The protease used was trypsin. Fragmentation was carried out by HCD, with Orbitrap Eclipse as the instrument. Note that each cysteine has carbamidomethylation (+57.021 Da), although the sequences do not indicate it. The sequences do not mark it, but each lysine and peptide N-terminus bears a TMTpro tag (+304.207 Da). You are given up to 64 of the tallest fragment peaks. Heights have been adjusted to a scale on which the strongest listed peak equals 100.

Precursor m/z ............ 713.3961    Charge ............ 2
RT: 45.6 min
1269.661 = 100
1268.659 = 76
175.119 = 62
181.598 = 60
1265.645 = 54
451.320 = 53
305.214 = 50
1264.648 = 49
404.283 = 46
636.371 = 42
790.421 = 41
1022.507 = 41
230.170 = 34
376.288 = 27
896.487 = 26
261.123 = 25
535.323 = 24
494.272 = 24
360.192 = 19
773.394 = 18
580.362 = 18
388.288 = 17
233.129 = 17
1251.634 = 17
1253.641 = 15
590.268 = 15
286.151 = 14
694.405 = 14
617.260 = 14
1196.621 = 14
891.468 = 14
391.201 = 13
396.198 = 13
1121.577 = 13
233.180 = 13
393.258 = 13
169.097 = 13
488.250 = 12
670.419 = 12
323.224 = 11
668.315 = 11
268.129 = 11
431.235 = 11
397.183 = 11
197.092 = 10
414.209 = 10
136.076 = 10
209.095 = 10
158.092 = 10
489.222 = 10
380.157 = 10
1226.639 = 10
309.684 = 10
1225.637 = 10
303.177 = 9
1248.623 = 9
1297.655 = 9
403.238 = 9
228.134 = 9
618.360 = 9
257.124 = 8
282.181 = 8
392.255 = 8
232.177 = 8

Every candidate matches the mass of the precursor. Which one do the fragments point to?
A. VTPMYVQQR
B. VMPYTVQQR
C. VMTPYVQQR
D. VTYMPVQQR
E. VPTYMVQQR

C; VMTPYVQQR.

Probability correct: 0.99
Ions assigned: 175.119 [y1]; 303.177 [y2]; 431.235 [y3]; 790.421 [y6]; 891.468 [y7]; 1022.507 [y8]; 404.283 [b1]; 535.323 [b2]; 636.371 [b3]; 896.487 [b5]; 158.092 [y1-NH3]; 286.151 [y2-NH3]; 414.209 [y3-NH3]; 773.394 [y6-NH3]; 618.360 [b3-H2O]; 376.288 [a1]; 360.192 [PYV internal]; 488.250 [PYVQ internal]; 136.076 [immonium Y]; 305.214 [intact tag]